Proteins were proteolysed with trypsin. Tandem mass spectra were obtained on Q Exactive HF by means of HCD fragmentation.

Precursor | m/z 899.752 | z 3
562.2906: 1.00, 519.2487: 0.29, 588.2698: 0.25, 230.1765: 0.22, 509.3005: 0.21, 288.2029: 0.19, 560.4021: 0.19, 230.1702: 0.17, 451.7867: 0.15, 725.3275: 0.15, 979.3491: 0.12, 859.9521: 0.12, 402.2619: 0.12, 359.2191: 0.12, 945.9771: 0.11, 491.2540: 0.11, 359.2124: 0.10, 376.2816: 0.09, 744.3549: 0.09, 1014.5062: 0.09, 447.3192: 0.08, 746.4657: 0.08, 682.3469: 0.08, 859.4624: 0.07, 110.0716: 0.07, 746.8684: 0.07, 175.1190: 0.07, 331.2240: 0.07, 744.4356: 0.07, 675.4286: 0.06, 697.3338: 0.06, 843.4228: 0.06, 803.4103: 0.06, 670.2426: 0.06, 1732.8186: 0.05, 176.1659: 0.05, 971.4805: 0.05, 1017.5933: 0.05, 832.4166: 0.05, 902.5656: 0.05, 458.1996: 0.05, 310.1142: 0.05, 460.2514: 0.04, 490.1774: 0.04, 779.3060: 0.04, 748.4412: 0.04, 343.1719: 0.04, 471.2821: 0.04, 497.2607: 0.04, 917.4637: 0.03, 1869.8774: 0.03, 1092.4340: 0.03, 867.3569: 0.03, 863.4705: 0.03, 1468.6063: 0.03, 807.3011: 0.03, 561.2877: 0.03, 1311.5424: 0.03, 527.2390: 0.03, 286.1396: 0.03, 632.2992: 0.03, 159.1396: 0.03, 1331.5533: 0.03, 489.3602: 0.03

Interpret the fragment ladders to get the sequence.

The precursor ion at m/z 899.752 carries charge 3+, so its neutral mass is 2696.234 Da.

y-ion series, C-terminus onward, starting at 19.018 (water plus a proton):
y1 376.2816: +357.2638 = K(+229.16)
y2 447.3192: +71.0376 = A
y3 560.4021: +113.0829 = L/I
y4 675.4286: +115.0265 = D
y5 746.4657: +71.0371 = A
y6 902.5656: +156.0999 = R
y7 1017.5933: +115.0277 = D
Intact peptide (MH+) less the final y ion: 1679.65 = a gap of unknown composition

We read the b series from the N-terminus, starting from a proton (1.007):
b1 359.2124: +358.2051 = E with the terminal +229.16
b2 519.2487: +160.0363 = C(+57.02)
b3 670.2426: +150.9939 = C(+47.98)
b4 807.3011: +137.0585 = H
b6 979.3491: +172.0480 = maybe D + G; order not shown
b7 1092.4340: +113.0849 = L/I

Across the two ladders, b 1092.4340 to the complement of y 1017.5933: 588.22 = a gap of unknown composition

Reading, N- to C-terminus: (+229.16)-EC(+57.02)C(+47.98)H[172.0480]L[588.22]DRADLAK(+229.16) (unresolved stretches are given as masses). Any L could be I.

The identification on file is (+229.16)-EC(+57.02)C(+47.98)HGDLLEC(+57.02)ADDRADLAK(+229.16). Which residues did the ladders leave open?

GD accounts for the 172.0480 gap (calc. 172.048).
LEC(+57.02)AD accounts for the 588.22 gap (calc. 588.221).
Calculated mass 2696.225 Da; observed 2696.234 Da.

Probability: 90%
Annotation: [(519.2487, "b2+"), (509.3005, "y7++"), (560.4021, "y3+"), (230.1702, "intact tag"), (451.7867, "y6++"), (979.3491, "b6+"), (859.9521, "y13++"), (945.9771, "y15++"), (491.2540, "a2+"), (359.2124, "b1+"), (376.2816, "y1+"), (1014.5062, "y16++"), (447.3192, "y2+"), (746.4657, "y5+"), (682.3469, "y10++"), (110.0716, "imm(H)"), (746.8684, "y11++"), (331.2240, "a1+"), (675.4286, "y4+"), (803.4103, "y12++"), (670.2426, "b3+"), (1017.5933, "y7+"), (902.5656, "y6+"), (458.1996, "internal ADDR"), (310.1142, "internal HGD"), (490.1774, "b6++"), (779.3060, "a4+"), (343.1719, "internal DRA"), (917.4637, "y14++"), (1092.4340, "b7+"), (807.3011, "b4+"), (286.1396, "internal GDL")]